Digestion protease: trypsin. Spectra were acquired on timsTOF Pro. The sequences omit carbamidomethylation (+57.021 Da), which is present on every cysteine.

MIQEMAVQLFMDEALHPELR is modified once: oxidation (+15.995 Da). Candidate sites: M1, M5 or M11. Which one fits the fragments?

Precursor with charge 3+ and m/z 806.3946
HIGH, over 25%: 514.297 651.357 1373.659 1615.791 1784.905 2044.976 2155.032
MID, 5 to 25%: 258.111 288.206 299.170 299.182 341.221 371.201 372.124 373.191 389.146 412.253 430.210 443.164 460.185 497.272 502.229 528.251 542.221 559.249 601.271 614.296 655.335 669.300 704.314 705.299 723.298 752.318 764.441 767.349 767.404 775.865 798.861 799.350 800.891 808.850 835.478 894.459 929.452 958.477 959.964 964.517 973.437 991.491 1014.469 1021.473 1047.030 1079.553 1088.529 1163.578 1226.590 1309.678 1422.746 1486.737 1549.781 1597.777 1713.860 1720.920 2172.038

M11 is the site: MIQEMAVQLFM[Oxidation]DEALHPELR. The fragment evidence, y11 at 1373.659, y14 at 1713.860 and y15 at 1784.905, agrees with M11 but not with M5. A modification at M11 accounts for y11 at 1373.659, y15 at 1784.905 and y17 at 2044.976, whereas one at M1 does not.

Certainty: 99%
What each peak is: QE internal (258.11); y2 (288.21); AVQ internal (299.17); VQL internal (341.22); b3 (373.19); AVQL internal (412.25); MAVQ internal (430.21); QEMA internal (460.19); y4-NH3 (497.27); b4 (502.23); y4 (514.30); y5 (651.36); b6 (704.31); y6 (764.44); y7 (835.48); y16²⁺ (958.48); y8 (964.52); y17-NH3²⁺ (1014.47); y9 (1079.55); y10 (1226.59); y11 (1373.66); y12-CH4SO (1422.75); y12 (1486.74); y13-NH3 (1597.78); y14 (1713.86); y15 (1784.91); y17 (2044.98); y18-H2O (2155.03)